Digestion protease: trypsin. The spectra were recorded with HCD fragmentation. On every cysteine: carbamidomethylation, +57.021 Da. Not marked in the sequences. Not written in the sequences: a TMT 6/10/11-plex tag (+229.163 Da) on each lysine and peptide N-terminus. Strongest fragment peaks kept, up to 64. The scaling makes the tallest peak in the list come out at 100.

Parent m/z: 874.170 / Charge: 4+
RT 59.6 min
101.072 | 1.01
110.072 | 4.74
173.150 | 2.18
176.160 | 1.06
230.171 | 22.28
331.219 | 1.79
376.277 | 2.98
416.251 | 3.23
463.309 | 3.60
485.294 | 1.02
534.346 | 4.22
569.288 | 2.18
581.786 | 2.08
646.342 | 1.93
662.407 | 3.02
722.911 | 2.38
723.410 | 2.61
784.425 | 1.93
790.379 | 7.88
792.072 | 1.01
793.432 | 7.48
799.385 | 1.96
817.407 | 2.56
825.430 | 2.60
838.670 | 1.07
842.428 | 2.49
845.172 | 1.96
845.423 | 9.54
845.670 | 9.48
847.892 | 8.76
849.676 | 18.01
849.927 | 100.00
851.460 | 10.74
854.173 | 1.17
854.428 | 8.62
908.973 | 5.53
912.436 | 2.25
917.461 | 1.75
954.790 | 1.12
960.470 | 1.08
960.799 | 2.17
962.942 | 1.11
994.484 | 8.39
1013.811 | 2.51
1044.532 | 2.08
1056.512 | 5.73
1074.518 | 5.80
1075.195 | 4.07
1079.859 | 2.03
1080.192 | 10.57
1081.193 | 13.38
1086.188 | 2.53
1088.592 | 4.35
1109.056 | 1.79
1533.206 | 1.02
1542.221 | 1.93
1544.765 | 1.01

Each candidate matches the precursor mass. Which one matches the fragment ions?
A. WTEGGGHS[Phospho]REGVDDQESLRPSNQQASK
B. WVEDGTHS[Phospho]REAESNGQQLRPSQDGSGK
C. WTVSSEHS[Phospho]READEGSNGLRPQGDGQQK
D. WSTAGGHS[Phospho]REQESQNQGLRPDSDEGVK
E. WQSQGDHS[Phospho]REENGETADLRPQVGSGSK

Choice A, WTEGGGHS[Phospho]REGVDDQESLRPSNQQASK. The b and y ions that match come to 13 for A, 5 for B, 3 for C, 3 for D and 4 for E.

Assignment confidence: 98%
Labelled peaks:
101.072,immonium Q
110.072,immonium H
230.171,intact tag
376.277,y1+
416.251,b1+
463.309,y2+
534.346,y3+
646.342,b3+
662.407,y4+
722.911,y11++
723.410,y11++ isotope
790.379,b13-H3PO4++
817.407,b6+
847.892,b14-H3PO4++
849.676,prec-H3PO4++++
851.460,y13++
908.973,y14++
1044.532,y17++
1088.592,y8+
1109.056,y18++